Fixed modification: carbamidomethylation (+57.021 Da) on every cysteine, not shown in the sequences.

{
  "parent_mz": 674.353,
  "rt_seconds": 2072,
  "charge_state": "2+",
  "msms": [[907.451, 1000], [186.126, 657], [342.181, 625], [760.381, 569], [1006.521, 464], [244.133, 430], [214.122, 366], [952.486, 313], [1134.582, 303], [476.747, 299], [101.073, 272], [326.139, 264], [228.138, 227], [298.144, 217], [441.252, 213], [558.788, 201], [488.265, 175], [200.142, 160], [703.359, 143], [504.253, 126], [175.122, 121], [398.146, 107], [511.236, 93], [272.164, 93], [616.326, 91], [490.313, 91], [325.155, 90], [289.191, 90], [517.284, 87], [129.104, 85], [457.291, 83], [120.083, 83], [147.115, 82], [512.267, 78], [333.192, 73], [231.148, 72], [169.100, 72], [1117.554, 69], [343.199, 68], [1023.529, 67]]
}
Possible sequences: {"NVQVFGSQGQQR": "99%"}
Modifications: none; Formula: C56H90N20O19; Theoretical neutral mass: 1346.6691 Da; Intensity explained: 67%; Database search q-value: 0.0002; From protein: DNA replication and repair protein RecF (recF, A0A1D2LGQ6); Taxon: Brochothrix thermosphacta; Neutral mass: 1346.691 Da
Fragment ions: immonium Q at 101.073, immonium F at 120.083, y1 at 175.122, a2 at 186.126, VQ-28 internal at 200.142, b2 at 214.122, VQ internal at 228.138, b3-17 at 325.155, b3 at 342.181, b4 at 441.252, y4 at 488.265, y10-18^2 at 558.788, y5 at 616.326, y6 at 703.359, y7 at 760.381, y8 at 907.451, y9 at 1006.521, y10-17 at 1117.554, y10 at 1134.582

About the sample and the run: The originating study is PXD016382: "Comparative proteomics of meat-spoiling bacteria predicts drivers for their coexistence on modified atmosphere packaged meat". The sample: material: bacterial cells; medium: meat simulation medium; time: exponential growth phase. Proteins were proteolysed with trypsin. For these measurements the instrument was Q Exactive HF-X and fragmentation was done by HCD.